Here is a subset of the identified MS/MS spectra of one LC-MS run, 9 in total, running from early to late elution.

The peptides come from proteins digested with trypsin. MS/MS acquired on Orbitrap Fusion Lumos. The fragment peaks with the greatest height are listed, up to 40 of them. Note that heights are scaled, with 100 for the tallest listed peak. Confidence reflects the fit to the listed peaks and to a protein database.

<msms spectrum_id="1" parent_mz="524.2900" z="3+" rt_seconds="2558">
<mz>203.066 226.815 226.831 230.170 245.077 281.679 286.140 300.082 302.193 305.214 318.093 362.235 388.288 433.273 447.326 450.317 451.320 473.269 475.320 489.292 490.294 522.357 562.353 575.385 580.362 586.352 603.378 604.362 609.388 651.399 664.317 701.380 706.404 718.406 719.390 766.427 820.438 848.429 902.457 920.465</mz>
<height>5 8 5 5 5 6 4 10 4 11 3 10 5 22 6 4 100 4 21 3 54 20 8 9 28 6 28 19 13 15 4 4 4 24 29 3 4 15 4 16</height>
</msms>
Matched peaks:
int(DS)	203.07
y(2)-18^2	281.68
int(GLD)	286.14
int(DSD-18)	300.08
intact tag	305.21
int(DSD)	318.09
b(1)	433.27
y(1)	451.32
b(2)-17	473.27
b(2)	490.29
y(2)-18	562.35
a(3)	575.39
y(2)	580.36
b(3)-17	586.35
b(3)	603.38
y(3)	651.40
b(4)-17	701.38
b(4)	718.41
y(4)	766.43
b(6)-18	902.46
b(6)	920.47
Candidate: (tmtpro)-QGLDSDAEK(tmtpro) (confidence 0.99)

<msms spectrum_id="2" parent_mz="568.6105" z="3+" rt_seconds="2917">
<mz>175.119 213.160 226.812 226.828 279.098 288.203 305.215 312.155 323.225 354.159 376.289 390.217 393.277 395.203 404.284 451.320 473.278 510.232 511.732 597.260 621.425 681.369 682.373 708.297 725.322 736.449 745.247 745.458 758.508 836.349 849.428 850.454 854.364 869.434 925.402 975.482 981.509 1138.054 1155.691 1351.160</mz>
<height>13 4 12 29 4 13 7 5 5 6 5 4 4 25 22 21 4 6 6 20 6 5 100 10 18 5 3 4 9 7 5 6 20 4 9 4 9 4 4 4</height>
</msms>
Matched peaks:
y(1)	175.12
int(YD)	279.10
intact tag	305.22
y(6)-18^2	354.16
a(1)	376.29
y(3)	395.20
b(1)	404.28
y(4)	510.23
y(9)^2	511.73
y(5)	597.26
b(3)	682.37
y(6)-17	708.30
y(6)	725.32
y(7)-18	836.35
y(7)	854.36
y(8)	925.40
Candidate: (tmtpro)-VYDPAEQSDGYR (confidence 0.99)

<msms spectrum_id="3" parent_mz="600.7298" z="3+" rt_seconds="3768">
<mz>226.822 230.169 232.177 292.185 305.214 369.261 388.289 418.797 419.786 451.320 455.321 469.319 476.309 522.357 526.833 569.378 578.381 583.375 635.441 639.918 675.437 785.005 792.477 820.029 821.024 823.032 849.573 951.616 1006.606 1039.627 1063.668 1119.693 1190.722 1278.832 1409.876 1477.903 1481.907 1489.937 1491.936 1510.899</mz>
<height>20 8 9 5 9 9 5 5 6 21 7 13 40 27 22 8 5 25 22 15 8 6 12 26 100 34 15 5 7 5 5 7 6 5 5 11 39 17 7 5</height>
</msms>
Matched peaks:
intact tag	305.21
b(1)^2	369.26
b(2)^2	418.80
y(1)	451.32
b(3)^2	476.31
y(2)	522.36
b(4)^2	526.83
b(5)^2	583.38
y(3)	635.44
b(6)^2	639.92
b(7)^2	675.44
y(5)	849.57
b(3)	951.62
y(7)	1063.67
b(6)	1278.83
Candidate: (tmtpro)-K(tmtpro)VDTILAK(tmtpro) (confidence 0.99)

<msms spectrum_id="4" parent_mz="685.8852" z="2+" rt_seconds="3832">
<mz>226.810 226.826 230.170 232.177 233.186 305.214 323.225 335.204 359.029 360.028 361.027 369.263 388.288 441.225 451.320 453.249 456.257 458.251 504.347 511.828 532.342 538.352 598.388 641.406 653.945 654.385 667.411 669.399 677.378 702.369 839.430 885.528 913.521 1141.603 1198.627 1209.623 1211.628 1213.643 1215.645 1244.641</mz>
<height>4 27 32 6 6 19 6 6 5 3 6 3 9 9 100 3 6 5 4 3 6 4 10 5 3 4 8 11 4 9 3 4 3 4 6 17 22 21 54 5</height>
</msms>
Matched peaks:
intact tag	305.21
b(4)^2	335.20
y(3)-17	441.23
y(3)	458.25
a(3)	504.35
b(3)	532.34
a(4)	641.41
b(4)	669.40
p-17^2	677.38
y(5)	702.37
y(6)	839.43
a(6)	885.53
b(6)	913.52
Candidate: (tmtpro)-GGLHPFPWR (confidence 0.90)

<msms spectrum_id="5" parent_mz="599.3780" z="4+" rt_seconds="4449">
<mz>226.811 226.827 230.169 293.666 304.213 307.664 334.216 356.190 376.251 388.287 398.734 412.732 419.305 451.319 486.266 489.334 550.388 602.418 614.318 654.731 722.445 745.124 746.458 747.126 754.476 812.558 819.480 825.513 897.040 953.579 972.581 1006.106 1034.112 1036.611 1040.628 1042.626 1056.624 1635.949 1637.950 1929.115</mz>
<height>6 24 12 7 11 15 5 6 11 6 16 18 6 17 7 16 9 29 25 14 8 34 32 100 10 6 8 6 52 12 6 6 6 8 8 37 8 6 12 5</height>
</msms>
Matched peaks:
y(2)^2	304.21
b(1)	376.25
y(1)	451.32
b(2)	489.33
b(3)	602.42
y(3)	722.45
b(5)	812.56
y(10)^2	897.04
y(11)^2	953.58
b(12)^2	972.58
Candidate: (tmtpro)-ALLPLVEEK(tmtpro)ADRK(tmtpro) (confidence 0.99)

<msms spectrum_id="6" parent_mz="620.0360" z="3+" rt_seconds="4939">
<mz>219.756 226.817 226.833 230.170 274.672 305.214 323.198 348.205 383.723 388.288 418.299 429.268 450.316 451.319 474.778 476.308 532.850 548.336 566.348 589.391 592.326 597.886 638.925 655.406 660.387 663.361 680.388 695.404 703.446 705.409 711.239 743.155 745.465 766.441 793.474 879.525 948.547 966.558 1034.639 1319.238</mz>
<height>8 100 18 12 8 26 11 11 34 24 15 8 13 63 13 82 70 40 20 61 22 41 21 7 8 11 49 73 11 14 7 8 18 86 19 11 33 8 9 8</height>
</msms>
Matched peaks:
y(2)-18^2	274.67
intact tag	305.21
y(1)	451.32
b(3)	548.34
y(2)	566.35
y(3)-17	663.36
y(3)	680.39
b(4)	695.40
b(5)	766.44
y(4)	793.47
b(6)	879.53
b(7)-18	948.55
b(7)	966.56
Candidate: (tmtpro)-ATAFAISVINDK(tmtpro) (confidence 0.99)

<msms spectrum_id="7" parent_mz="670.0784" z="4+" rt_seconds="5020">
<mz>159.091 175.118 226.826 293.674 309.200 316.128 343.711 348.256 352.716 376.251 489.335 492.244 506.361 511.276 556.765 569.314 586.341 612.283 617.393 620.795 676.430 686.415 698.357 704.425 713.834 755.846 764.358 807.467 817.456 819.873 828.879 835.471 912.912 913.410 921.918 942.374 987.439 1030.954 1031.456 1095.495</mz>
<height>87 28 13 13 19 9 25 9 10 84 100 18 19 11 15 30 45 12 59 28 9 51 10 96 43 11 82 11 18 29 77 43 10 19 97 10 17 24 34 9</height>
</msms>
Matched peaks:
Imm-W	159.09
y(1)	175.12
y(5)^2	293.67
int(WE)	316.13
a(1)	348.26
b(1)	376.25
b(2)	489.34
y(8)^2	492.24
y(9)^2	556.77
y(5)-17	569.31
y(5)	586.34
y(10)-17^2	612.28
b(3)	617.39
y(10)^2	620.80
a(4)	676.43
b(4)-18	686.42
y(6)-17	698.36
b(4)	704.43
y(11)^2	713.83
y(12)-17^2	755.85
y(12)^2	764.36
a(5)	807.47
b(5)-18	817.46
y(13)-18^2	819.87
y(13)^2	828.88
b(5)	835.47
y(14)-18^2	912.91
y(14)-17^2	913.41
y(14)^2	921.92
y(15)^2	987.44
y(16)^2	1030.95
y(16)^2 M+1	1031.46
y(9)-17	1095.50
Candidate: (tmtpro)-ALQSMWETWQEMHEPGTRR (confidence 0.99)

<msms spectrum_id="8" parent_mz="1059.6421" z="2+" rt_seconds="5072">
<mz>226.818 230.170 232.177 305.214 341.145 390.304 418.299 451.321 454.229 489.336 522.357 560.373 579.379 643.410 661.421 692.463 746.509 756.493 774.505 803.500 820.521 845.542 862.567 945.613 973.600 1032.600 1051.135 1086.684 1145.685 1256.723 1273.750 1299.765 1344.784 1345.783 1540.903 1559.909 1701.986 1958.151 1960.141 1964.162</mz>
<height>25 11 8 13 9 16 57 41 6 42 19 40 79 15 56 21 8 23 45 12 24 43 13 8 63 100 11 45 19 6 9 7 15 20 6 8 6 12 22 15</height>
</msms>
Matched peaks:
intact tag	305.21
int(PDQ)	341.15
a(1)	390.30
b(1)	418.30
y(1)	451.32
int(QLPD)	454.23
b(2)	489.34
y(2)	522.36
b(3)	560.37
y(3)	579.38
b(4)-18	643.41
b(4)	661.42
y(4)	692.46
a(5)	746.51
b(5)-18	756.49
b(5)	774.51
y(5)-17	803.50
y(5)	820.52
b(6)	845.54
b(7)	973.60
y(7)	1032.60
p-17^2	1051.14
b(8)	1086.68
y(8)	1145.69
y(9)-17	1256.72
y(9)	1273.75
y(10)	1344.78
y(10) M+1	1345.78
y(12)-18	1540.90
Candidate: (tmtpro)-LAATIAQLPDQIGAK(tmtpro) (confidence 0.99)

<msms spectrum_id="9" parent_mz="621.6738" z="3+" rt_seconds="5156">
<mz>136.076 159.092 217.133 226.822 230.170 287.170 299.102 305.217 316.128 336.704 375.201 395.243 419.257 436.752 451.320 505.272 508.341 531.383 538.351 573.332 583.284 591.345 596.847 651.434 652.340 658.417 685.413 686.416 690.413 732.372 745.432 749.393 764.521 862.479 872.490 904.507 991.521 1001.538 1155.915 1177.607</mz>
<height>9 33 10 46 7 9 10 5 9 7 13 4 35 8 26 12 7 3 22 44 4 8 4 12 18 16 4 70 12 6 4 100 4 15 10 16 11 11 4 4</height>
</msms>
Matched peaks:
Imm-W	159.09
intact tag	305.22
int(WE)	316.13
y(7)^2	375.20
b(1)	419.26
y(5)	505.27
b(3)	573.33
int(PGLWE)	583.28
y(6)	652.34
a(4)	658.42
b(4)	686.42
y(7)-17	732.37
y(7)	749.39
y(8)	862.48
b(5)	872.49
y(9)	991.52
b(6)	1001.54
y(10)	1177.61
Candidate: (tmtpro)-NPGLWELPFGTTAR (confidence 0.99)